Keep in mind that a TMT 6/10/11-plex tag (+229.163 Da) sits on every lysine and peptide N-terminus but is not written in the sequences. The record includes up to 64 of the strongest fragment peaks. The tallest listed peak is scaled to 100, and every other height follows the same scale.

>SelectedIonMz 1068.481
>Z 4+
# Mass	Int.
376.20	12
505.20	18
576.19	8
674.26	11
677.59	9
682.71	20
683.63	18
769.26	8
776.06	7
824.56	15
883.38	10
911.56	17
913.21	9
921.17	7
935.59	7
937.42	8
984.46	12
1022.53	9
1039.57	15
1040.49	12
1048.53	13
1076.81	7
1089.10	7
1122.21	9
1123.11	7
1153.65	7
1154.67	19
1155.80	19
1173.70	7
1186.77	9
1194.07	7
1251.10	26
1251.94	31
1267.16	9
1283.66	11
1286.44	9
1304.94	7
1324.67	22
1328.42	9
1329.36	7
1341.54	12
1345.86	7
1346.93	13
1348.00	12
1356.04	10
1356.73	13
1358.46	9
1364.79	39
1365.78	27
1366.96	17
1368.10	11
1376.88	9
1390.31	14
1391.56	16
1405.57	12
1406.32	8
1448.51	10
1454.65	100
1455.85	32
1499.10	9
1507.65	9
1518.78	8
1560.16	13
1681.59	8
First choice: S(+79.97)KEDVLTS(+79.97)EDEDEFEEFMQPLDQSM(+15.99)TAEK
Posterior probability: 0.50
Competing matches: SKEDVLT(+79.97)S(+79.97)EDEDEFEEFMQPLDQSM(+15.99)TAEK (0.25); S(+79.97)KEDVLT(+79.97)SEDEDEFEEFMQPLDQSM(+15.99)TAEK (0.25)
Positional isomers that this scan does not fully resolve.
Matched peaks (first sequence): 677.59 -> y4, 824.56 -> y5, 911.56 -> y6, 1039.57 -> y7, 1154.67 -> y8, 1364.79 -> y10, 1048.53 -> b13^2, 1122.21 -> b14^2, 1186.77 -> b15^2, 1251.10 -> b16^2, 1324.67 -> b17^2, 1390.31 -> b18^2, 1022.53 -> y7-17, 1040.49 -> y7 M+1, 1365.78 -> y10 M+1

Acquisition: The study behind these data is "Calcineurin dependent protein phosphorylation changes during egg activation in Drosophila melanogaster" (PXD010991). The sample was sourced from Drosophila melanogaster. Conditions of this sample: material: mature oocytes and activated unfertilized eggs (mixed in TMT set); extract: global proteome (high-pH reversed-phase fractions combined); mixed conditions: control and calcineurin-perturbed germline, oocyte and activated egg. The peptides result from digestion with trypsin. Source instrument: Orbitrap Fusion. The fragment scans are low resolution (about ±0.5 m/z).